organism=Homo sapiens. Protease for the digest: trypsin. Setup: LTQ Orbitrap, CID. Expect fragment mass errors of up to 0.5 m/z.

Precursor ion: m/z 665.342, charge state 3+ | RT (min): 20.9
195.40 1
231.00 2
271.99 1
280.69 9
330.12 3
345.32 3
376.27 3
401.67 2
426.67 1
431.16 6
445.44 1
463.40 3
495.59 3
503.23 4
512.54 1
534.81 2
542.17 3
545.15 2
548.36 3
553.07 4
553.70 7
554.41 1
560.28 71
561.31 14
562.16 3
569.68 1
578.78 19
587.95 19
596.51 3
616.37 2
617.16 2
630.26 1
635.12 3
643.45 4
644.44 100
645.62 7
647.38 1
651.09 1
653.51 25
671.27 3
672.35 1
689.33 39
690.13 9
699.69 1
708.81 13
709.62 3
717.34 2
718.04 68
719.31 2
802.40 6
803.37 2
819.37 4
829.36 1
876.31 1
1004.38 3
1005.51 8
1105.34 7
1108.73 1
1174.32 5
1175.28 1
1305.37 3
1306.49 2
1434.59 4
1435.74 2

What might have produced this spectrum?
- [+229.1629]-MEEEAGQTSIEPSK[+229.1629] (almost certain, 99%)

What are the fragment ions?
y3(2+) at 280.69, y4(2+) at 345.32, y1 at 376.27, y7(2+) at 495.59, b8(2+) at 553.70, y3 at 560.28, y3 13C at 561.31, b9-H2O(2+) at 587.95, b10-H2O(2+) at 644.44, b10(2+) at 653.51, y4-H2O at 671.27, y4-H2O 13C at 672.35, y4 at 689.33, b11-H2O(2+) at 708.81, b11(2+) at 718.04, y5 at 802.40, y5 13C at 803.37, b5 at 819.37, b6 at 876.31, b7 at 1004.38, b8 at 1105.34, b11 at 1434.59, b11 13C at 1435.74

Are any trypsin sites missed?
There are none.

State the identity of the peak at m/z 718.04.
m/z 718.04 corresponds to b11(2+), i.e. the first 11 residues (MEEEAGQTSIE), charge 2+.

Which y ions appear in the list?
y1, y3, y4, y5 and y7.